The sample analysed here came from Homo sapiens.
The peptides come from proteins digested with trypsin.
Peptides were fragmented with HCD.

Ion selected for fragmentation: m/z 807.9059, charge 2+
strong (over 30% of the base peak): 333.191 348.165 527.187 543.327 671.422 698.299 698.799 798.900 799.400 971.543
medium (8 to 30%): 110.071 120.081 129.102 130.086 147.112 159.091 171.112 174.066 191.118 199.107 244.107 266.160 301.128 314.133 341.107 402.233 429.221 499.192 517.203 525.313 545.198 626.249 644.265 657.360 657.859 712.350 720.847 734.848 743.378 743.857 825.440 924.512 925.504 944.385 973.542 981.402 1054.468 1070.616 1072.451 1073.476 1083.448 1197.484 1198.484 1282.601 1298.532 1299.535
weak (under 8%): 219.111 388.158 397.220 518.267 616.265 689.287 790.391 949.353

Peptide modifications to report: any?
No, none to report.

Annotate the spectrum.
110.071: Imm-H, 129.102: y1-H2O, 130.086: y1-NH3, 147.112: y1, 159.091: Imm-W, 244.107: int. GW, 266.160: int. HK, 301.128: int. YH, 333.191: y2, 341.107: b4-H2O, 397.220: int. PLW, 429.221: int. YHK, 517.203: a5, 525.313: y4-H2O, 527.187: b5-H2O, 543.327: y4, 545.198: b5, 626.249: b6-H2O, 644.265: b6, 657.360: y10^2, 657.859: y10^2 M+1, 671.422: y5, 734.848: b12^2, 743.378: y12^2, 798.900: prec-H2O^2, 799.400: prec-H2O^2 M+1, 944.385: b8, 971.543: y7, 1054.468: b9-H2O, 1070.616: y8

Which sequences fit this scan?
1) EGDGWVYHKPLWK: confident

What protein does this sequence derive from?
Oxysterol-binding protein-related protein 11 (OSBPL11, Q9BXB4), residues 726 to 738.

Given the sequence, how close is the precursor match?
From the calculated m/z, 807.9068, an error of -1.1 ppm follows.

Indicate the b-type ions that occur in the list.
b5, b6, b8 and b12.

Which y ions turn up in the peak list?
y1, y2, y4, y5, y7, y8, y10 and y12.